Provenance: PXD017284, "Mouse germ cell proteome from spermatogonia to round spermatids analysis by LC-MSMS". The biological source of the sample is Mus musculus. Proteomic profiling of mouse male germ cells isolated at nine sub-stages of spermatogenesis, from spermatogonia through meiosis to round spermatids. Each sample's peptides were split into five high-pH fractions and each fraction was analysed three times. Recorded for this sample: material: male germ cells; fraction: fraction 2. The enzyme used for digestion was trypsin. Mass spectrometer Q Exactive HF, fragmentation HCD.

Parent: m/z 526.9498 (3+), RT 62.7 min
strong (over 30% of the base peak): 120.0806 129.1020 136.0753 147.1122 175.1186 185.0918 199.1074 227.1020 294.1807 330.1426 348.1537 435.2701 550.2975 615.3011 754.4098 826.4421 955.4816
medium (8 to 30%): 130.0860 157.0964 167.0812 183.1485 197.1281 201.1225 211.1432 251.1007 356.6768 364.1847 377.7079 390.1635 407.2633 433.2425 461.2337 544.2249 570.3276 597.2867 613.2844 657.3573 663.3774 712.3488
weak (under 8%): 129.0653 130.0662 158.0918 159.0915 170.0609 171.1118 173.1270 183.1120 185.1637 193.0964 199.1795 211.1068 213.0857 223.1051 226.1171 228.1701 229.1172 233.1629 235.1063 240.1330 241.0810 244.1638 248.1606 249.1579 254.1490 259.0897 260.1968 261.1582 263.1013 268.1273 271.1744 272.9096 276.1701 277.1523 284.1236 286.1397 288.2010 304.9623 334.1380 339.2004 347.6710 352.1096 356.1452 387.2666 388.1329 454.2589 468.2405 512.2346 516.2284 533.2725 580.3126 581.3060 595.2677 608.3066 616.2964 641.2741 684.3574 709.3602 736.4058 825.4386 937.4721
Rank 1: VKEEEPLPSYLFK
Match confidence: 99%
Theoretical neutral mass: 1577.8341 Da | Explained intensity: 45% | Backbone bonds with an ion: 9 of 12 | Protein match: Scm-like with four MBT domains protein 1 (Sfmbt1, Q9JMD1) | Residues: 251-263
Fragment ions: 120.0806 (imm F), 129.1020 (y1-H2O+), 130.0860 (y1-NH3+), 136.0753 (imm Y), 147.1122 (y1+), 211.1432 (b2-NH3+), 228.1701 (b2+), 276.1701 (y2-H2O+), 277.1523 (y2-NH3+), 294.1807 (y2+), 330.1426 (int(PSY-H2O)), 339.2004 (b3-H2O+), 347.6710 (b6-H2O++), 348.1537 (int(PSY)), 356.1452 (int(EEP)), 356.6768 (b6++), 364.1847 (int(SYL)), 377.7079 (y6++), 388.1329 (int(EEE)), 407.2633 (y3+), 468.2405 (b4-H2O+), 516.2284 (int(KEEE)), 570.3276 (y4+), 597.2867 (b5-H2O+), 608.3066 (int(PSYLF)), 615.3011 (b5+), 657.3573 (y5+), 684.3574 (a6+), 712.3488 (b6+), 736.4058 (y6-H2O+), 754.4098 (y6+), 825.4386 (b7+)